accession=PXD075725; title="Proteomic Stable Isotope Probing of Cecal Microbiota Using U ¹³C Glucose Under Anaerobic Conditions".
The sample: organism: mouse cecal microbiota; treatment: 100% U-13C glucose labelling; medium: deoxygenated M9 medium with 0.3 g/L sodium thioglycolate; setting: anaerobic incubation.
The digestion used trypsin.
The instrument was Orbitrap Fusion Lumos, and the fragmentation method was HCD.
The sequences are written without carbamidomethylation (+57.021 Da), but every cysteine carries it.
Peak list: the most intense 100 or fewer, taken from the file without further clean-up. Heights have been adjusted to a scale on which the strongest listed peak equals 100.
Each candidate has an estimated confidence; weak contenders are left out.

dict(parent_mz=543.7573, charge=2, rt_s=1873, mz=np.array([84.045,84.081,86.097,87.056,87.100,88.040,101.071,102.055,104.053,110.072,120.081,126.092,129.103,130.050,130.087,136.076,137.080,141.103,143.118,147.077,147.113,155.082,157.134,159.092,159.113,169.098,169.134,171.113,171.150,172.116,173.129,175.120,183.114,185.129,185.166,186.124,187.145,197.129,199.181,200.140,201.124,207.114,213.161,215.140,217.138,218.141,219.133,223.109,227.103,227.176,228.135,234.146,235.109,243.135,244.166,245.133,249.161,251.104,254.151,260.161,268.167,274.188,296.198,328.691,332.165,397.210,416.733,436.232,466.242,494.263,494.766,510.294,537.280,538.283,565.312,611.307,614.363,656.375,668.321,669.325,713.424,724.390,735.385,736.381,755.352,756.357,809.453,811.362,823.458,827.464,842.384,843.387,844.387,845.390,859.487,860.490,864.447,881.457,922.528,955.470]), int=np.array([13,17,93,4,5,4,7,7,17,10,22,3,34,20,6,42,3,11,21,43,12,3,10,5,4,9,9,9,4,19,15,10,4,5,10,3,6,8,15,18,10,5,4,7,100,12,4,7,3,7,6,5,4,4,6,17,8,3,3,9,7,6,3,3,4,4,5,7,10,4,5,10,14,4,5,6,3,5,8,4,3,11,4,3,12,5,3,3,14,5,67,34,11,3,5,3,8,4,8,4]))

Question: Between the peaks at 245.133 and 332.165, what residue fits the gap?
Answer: They sit 87.032 apart, and that matches serine (S) (residue mass 87.032).

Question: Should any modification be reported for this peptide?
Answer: No modification to report.

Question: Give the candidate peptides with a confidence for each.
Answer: MISSMTGFGR
Reliability: firm

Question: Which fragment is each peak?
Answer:
175.12: y1+
436.23: y4+
537.28: y5+
668.32: y6+
755.35: y7+
842.38: y8+
955.47: y9+
245.13: b2+
332.17: b3+
217.14: a2+
86.10: immonium L/I
104.05: immonium M
120.08: immonium F
87.10: immonium L/I isotope
218.14: a2+ isotope
538.28: y5+ isotope
669.33: y6+ isotope
756.36: y7+ isotope
843.39: y8+ isotope
844.39: y8+ 2nd isotope
845.39: y8+ 3rd isotope

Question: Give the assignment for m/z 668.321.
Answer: At m/z 668.321 the ion is y6+, which denotes the last 6 residues (MTGFGR), charge 1+.